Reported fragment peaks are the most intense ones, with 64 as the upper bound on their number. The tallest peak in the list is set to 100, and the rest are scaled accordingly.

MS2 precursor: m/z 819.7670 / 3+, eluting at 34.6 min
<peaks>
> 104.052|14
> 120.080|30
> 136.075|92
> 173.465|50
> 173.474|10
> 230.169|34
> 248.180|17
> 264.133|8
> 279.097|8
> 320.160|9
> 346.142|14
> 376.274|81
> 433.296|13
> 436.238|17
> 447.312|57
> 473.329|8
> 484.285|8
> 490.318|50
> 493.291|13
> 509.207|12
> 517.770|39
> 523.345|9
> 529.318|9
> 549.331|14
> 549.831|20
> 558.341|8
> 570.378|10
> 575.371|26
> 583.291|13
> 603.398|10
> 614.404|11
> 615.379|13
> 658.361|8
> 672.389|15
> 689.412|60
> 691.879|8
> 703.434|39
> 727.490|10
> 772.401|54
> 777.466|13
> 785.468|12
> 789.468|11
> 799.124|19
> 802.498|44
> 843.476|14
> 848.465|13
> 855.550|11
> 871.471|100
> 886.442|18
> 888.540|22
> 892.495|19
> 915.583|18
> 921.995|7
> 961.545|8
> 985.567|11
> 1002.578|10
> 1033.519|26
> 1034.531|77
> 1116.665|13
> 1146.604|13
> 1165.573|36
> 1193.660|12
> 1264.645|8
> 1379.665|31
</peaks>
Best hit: (tmt)-LADENVYMVDYLLNQAK(tmt)
How sure: 0.90
Other possibilities: none found
Mods: a TMT 6/10/11-plex tag on the N-terminus and a TMT 6/10/11-plex tag on K17; Calculated mass: 2456.3027 Da; Precursor mass error: -9.6 ppm; Bond coverage: 14 of 16; Source protein: Periodic tryptophan protein 2-like protein (CTHT_0061240, G0SF93); Precursor neutral mass: 2456.279 Da
Annotated peaks: 104.052 [imm M] | 136.075 [imm Y] | 230.169 [whole tag] | 279.097 [internal DY] | 346.142 [internal MVD] | 376.274 [y1] | 447.312 [y2] | 509.207 [internal YMVD] | 529.318 [b3] | 558.341 [y3-NH3] | 575.371 [y3] | 658.361 [b4] | 672.389 [y4-NH3] | 689.412 [y4] | 772.401 [b5] | 785.468 [y5-NH3] | 802.498 [y5] | 843.476 [a6] | 871.471 [b6] | 915.583 [y6] | 1034.531 [b7] | 1165.573 [b8] | 1193.660 [y8] | 1264.645 [b9] | 1379.665 [b10]

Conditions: This sample is of Thermochaetoides thermophila origin. The sample: strain: CGMCC 3.17990; material: mycelium; medium: CCM medium; time: 3 days growth; temperature: 30, 50 and 55 °C mixed in one TMT set; fraction: 5. Proteolysis: trypsin. The fragmentation method was HCD, and the measurements were made on Q Exactive Plus.